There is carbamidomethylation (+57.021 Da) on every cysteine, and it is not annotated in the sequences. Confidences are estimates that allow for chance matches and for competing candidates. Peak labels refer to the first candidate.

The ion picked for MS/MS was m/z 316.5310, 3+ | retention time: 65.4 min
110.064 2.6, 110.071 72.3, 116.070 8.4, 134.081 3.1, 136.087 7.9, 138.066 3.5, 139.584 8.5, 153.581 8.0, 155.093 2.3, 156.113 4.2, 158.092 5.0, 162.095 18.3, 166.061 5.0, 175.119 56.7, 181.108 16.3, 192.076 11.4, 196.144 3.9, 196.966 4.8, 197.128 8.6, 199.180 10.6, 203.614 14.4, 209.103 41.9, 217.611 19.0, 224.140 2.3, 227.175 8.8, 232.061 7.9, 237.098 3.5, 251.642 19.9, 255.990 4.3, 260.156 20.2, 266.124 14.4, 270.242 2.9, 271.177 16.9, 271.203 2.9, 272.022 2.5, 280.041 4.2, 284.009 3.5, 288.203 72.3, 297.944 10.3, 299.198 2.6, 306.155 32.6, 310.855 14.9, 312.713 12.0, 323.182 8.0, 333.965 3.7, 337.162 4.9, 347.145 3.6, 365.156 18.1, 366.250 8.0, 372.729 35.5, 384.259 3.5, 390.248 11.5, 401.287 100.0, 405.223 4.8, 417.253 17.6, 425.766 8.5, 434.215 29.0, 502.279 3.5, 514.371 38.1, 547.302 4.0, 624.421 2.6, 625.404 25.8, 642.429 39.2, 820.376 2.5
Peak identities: 110.071 (imm(H)); 153.581 (b3++); 158.092 (y1-NH3); 175.119 (y1); 181.108 (int. AH-CO); 199.180 (int. LL-CO); 209.103 (int. AH); 217.611 (b4++); 227.175 (int. LL); 266.124 (int. HQ); 271.177 (y2-NH3); 288.203 (y2); 306.155 (b3); 310.855 (parent-NH3+++); 337.162 (int. AHQ); 384.259 (y3-NH3); 390.248 (y6++); 401.287 (y3); 417.253 (y7-NH3++); 425.766 (y7++); 434.215 (b4); 514.371 (y4); 547.302 (b5); 625.404 (y5-NH3); 642.429 (y5)
Candidate peptides:
1. PAHQLLLR (0.99)
Modifications: none
Calculated mass: 946.5712 Da
Precursor error: -0.1 ppm
Matched intensity: 69%
Neutral mass: 946.571 Da

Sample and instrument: The sample is from Homo sapiens. Fragmentation = HCD.